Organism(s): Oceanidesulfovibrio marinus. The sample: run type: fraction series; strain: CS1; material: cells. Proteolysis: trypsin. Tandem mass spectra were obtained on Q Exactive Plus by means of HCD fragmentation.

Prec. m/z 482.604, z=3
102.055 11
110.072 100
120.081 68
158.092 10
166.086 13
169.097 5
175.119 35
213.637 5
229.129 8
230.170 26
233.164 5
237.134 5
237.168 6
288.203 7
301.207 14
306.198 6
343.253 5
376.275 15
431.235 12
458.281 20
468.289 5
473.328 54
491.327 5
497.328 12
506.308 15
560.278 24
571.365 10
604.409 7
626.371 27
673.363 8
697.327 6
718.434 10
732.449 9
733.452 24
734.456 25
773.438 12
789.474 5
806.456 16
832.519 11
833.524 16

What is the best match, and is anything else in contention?
[+229.1629]-APVEFIENAAR 0.99

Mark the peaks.
y1 (175.119) | y4 (431.235) | y5 (560.278) | y6 (673.363) | b1 (301.207) | b3 (497.328) | b4 (626.371) | b5 (773.438) | y1-NH3 (158.092) | y2-NH3 (229.129) | Imm-E (102.055) | Imm-F (120.081) | tag ion (230.170)

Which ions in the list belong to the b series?
b1, b3, b4 and b5.